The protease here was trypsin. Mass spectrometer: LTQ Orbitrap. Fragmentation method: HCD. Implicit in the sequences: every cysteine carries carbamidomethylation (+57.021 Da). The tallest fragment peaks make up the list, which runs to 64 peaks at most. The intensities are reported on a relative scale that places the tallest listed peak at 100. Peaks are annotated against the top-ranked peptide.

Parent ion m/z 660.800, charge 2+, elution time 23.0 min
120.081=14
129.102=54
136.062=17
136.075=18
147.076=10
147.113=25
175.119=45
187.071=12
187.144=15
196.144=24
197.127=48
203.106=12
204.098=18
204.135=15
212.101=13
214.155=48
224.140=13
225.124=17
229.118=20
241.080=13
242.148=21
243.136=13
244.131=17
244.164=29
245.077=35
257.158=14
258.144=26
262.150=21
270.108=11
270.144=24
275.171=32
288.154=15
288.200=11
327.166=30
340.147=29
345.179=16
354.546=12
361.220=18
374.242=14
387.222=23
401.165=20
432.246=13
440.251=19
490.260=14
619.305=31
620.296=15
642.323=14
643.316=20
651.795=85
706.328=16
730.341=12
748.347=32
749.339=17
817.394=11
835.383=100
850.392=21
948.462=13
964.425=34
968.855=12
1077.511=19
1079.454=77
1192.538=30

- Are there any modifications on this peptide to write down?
  None.

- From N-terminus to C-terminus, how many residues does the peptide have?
  Length: 11 residues.

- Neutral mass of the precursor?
  Taking the proton mass 1.00728 off the m/z and then multiplying by 2 gives 1319.585 Da.

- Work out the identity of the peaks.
  y1 +R (175.12), y2 +S (262.15), y3 +V (361.22), y4 +E (490.26), y5 +E (619.31), y6 +E (748.35), y7 +S (835.38), y8 +E (964.43), y9 +D (1079.45), y10 +L (1192.54), b2 +QL (242.15), y6-18 (730.34), b2-18 (224.14), b2-17 (225.12), b3-17 (340.15), a2 (214.16), precursor-18^2+ (651.80), internal-LD (229.12), internal-DE (245.08)

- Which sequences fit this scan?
  #1 QLDESEEEVSR, very high

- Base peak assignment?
  mz=835.383; ion=y7; description=the last 7 residues (SEEEVSR), charge 1+

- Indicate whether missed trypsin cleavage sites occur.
  There are none.

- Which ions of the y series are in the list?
  y1, y2, y3, y4, y5, y6, y7, y8, y9 and y10.

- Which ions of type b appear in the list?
  b2.